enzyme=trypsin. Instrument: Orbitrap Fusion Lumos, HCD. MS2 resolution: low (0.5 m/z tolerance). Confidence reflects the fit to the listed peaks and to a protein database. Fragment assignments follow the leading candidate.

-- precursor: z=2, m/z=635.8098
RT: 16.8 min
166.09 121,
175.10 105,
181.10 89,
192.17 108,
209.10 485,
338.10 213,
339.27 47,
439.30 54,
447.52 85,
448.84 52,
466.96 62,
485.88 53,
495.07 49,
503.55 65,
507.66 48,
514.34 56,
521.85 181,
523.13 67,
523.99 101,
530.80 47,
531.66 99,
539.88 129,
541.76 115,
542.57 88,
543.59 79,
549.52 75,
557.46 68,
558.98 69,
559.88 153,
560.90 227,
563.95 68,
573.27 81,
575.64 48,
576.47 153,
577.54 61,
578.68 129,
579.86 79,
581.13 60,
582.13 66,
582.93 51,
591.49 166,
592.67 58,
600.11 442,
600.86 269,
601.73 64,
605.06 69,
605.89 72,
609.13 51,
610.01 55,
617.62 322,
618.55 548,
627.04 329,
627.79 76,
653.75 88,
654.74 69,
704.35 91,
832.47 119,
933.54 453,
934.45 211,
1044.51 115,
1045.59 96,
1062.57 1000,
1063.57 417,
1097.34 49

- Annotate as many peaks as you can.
  175.10 y1 +R; 576.47 y5; 704.35 y6 +Q; 832.47 y7 +Q; 933.54 y8 +T; 1062.57 y9 +E; 600.11 y10²⁺ +H; 209.10 b2 +AH; 338.10 b3 +E; 439.30 b4 +T; 1044.51 y9-H2O; 591.49 y10-H2O²⁺; 181.10 a2; 627.04 p-H2O²⁺; 577.54 y5+i; 934.45 y8+i; 1045.59 y9-H2O+i; 1063.57 y9+i

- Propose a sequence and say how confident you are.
  AHETQQESGKR [very high]

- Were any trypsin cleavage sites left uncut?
  1 found, after K10.

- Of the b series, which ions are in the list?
  b2, b3 and b4.